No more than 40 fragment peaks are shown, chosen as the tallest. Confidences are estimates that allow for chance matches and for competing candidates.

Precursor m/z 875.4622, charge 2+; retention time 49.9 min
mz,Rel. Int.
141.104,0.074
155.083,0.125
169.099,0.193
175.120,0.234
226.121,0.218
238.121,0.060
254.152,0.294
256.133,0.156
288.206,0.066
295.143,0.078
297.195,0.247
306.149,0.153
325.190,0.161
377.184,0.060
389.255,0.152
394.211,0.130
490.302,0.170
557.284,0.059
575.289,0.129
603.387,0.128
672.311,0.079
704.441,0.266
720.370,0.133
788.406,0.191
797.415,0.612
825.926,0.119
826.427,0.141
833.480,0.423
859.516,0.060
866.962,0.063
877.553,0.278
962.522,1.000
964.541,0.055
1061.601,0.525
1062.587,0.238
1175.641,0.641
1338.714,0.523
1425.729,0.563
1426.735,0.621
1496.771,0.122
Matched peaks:
internal PA-CO 141.104
internal GP 155.083
internal PA 169.099
y1 175.120
internal GPA 226.121
internal PAS-H2O 238.121
b3 254.152
internal PAS 256.133
y2 288.206
a4 297.195
b4 325.190
internal YNV 377.184
y3 389.255
b5-H2O 394.211
y4 490.302
b6-H2O 557.284
b6 575.289
y5 603.387
b7-NH3 672.311
y6 704.441
b8 788.406
y14^2 797.415
y15^2 825.926
y15^2 isotope 826.427
y7 833.480
prec-NH3^2 866.962
y8 962.522
y9 1061.601
y10 1175.641
y11 1338.714
y12 1425.729
y12 isotope 1426.735
y13 1496.771
Candidate sequences:
* VGPASYNVEETLTTLR 0.99
Modified residues: none | Calculated monoisotopic mass: 1748.8945 Da | Precursor mass error: +8.8 ppm | Matched intensity: 90% | Cleavages seen: 15 of 15 | Protein: Kinesin-like protein KIF3B (KIF3B, O15066) | Residues whose order the peaks leave open: none

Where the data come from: organism=Homo sapiens. The technique used to fragment the peptides was HCD.